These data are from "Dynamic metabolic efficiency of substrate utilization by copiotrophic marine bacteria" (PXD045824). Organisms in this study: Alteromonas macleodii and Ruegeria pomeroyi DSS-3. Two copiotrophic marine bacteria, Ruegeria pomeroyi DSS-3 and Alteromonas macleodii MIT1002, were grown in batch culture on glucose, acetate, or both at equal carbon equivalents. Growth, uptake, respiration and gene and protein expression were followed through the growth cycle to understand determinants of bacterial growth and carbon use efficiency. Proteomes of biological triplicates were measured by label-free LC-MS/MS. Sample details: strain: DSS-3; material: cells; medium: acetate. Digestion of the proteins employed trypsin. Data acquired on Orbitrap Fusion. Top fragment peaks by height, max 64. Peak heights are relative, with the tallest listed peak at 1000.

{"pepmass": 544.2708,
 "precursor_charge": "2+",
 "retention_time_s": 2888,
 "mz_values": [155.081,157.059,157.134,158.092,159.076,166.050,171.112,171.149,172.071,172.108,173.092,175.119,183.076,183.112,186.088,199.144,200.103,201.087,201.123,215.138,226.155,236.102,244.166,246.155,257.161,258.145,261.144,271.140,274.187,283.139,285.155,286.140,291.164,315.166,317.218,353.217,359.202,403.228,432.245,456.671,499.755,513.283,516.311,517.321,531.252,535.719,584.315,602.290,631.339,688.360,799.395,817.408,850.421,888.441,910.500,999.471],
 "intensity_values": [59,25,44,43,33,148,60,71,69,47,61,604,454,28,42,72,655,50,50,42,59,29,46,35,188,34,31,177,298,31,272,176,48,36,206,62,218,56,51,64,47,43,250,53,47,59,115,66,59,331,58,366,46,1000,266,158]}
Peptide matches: {"AQAEGDIEVR": "99%"}
Molecular formula: C44H74N14O18; Calculated monoisotopic mass: 1086.5306 Da; Error: -3.2 ppm; Intensity explained: 65%; Bond coverage: 8 of 9; Protein match: Carbamoyl phosphate synthase large chain (carB, Q5LUX9); Observed mass: 1086.527 Da; Stretches of unproven order: A1-Q2
Annotated peaks: 175.119 (y1+); 274.187 (y2+); 403.228 (y3+); 516.311 (y4+); 631.339 (y5+); 688.360 (y6+); 817.408 (y7+); 888.441 (y8+); 200.103 (b2+); 271.140 (b3+); 158.092 (y1-NH3+); 257.161 (y2-NH3+); 799.395 (y7-H2O+); 999.471 (y9-NH3+); 183.076 (b2-NH3+); 172.108 (a2+); 173.092 (int. AE-CO); 201.087 (int. AE); 286.140 (int. GDI)